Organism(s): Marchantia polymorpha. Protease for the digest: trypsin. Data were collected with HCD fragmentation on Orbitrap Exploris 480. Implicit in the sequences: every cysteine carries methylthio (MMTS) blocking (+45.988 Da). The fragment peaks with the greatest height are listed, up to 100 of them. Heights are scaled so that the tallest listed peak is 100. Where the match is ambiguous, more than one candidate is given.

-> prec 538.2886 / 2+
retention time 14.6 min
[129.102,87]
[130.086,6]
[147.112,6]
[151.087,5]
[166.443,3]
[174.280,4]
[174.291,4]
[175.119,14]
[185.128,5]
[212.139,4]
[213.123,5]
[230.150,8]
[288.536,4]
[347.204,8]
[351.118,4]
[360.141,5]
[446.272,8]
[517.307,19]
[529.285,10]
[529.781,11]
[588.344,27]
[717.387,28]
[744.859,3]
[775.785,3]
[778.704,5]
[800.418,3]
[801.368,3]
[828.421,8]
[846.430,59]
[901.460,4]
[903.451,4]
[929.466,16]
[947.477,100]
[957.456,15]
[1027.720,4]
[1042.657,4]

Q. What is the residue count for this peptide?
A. It contains 10 residues.

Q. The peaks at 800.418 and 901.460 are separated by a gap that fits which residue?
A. The two peaks differ by 101.042; this matches threonine (T), residue mass 101.048.

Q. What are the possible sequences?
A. KTEEAAVATR
Est. probability: 0.99

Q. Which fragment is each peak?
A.
175.119: y(1)
212.139: b(2)-H2O
213.123: b(2)-NH3
230.150: b(2)
347.204: y(3)
360.141: internal-TEE
446.272: y(4)
517.307: y(5)
529.285: p-H2O 2+
529.781: p-NH3 2+
588.344: y(6)
717.387: y(7)
800.418: b(8)
828.421: y(8)-H2O
846.430: y(8)
901.460: b(9)
929.466: y(9)-H2O
947.477: y(9)

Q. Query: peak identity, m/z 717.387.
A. The peak at m/z 717.387 is y(7): the last 7 residues (EAAVATR), charge 1+.